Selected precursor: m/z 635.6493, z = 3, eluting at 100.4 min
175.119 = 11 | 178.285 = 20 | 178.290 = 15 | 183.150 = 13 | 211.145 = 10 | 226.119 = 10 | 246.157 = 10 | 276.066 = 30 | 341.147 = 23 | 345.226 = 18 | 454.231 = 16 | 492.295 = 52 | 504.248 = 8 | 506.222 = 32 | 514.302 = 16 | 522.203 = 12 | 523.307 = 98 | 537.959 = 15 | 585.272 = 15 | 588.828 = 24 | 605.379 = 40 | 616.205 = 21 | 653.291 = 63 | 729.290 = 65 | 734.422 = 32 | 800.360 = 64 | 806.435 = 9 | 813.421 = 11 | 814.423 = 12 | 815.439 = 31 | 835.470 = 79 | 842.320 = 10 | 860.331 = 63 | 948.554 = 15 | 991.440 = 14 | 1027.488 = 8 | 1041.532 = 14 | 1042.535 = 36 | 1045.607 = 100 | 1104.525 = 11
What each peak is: 175.119 [y1], 183.150 [internal PL-28], 211.145 [internal PL], 226.119 [internal PQ], 246.157 [y2], 276.066 [b2], 341.147 [internal PQD], 345.226 [y3], 454.231 [internal PQDI], 492.295 [y4], 514.302 [y9-18^2], 523.307 [y9^2], 585.272 [internal PQDIM], 588.828 [y10^2], 605.379 [y5], 616.205 [b5], 729.290 [b6], 734.422 [y6], 806.435 [y14-18^2], 815.439 [y14^2], 835.470 [y7], 842.320 [b7-18], 860.331 [b7], 948.554 [y8], 1045.607 [y9]
Ranked matches: {"DC(cam)PQDIMPLTELFVAR": "almost certain"}
PTMs: carbamidomethylation on C2
Calculated monoisotopic mass: 1903.9172 Da
Matched intensity: 71%
Cleavages seen: 12 of 15
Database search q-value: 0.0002
Protein match: HTH-type transcriptional regulatory protein TyrR (tyrR, P07604)
Organism: Escherichia coli
Stretches of unproven order: D1-C2, P3-D5
Probable co-eluting peptide: EAAESLFENLFFSEDR [z=3] - 506.222 [y4], 653.291 [y5], 800.360 [y6], 991.440 [b9], 1027.488 [y8], 1104.525 [b10]

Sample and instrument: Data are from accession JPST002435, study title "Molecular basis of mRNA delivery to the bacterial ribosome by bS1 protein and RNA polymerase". The sample under study is from Escherichia coli. Sample conditions: fraction: peptide SEC fraction 9. For digestion, trypsin was used. Mass spectrometer Orbitrap Fusion Lumos, fragmentation HCD.